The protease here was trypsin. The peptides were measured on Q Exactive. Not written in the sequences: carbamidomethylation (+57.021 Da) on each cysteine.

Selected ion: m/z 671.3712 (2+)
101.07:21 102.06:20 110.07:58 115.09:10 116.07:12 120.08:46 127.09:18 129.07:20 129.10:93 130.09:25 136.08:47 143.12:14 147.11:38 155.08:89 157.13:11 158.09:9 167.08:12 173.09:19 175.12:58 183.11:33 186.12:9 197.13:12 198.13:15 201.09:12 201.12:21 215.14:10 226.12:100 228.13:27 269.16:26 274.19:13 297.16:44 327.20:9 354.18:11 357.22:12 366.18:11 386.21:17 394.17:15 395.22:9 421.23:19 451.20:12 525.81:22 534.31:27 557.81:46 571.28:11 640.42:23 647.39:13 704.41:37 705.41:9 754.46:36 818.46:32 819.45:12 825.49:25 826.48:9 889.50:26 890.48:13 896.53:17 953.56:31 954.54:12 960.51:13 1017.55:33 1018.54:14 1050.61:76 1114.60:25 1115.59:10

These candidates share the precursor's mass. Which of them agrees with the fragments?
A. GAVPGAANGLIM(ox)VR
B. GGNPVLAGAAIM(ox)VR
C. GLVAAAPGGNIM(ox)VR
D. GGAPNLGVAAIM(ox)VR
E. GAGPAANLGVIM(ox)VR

Option A: GAVPGAANGLIM(ox)VR. How many b and y ions does each candidate match? 13 for A, 4 for B, 4 for C, 4 for D and 6 for E.

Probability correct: 99%
Identified fragments: a2 101.07 | b2 129.07 | y1-NH3 158.09 | y1 175.12 | internal-PGA 226.12 | b3 228.13 | y2 274.19 | internal-PGAA 297.16 | y3-CH4SO 357.22 | y3 421.23 | y11-CH4SO²⁺ 525.81 | y4 534.31 | y11²⁺ 557.81 | y5 647.39 | y6 704.41 | y7-CH4SO 754.46 | y7 818.46 | y8-CH4SO 825.49 | y8 889.50 | y10-CH4SO 953.56 | y10 1017.55 | y11-CH4SO 1050.61 | y11 1114.60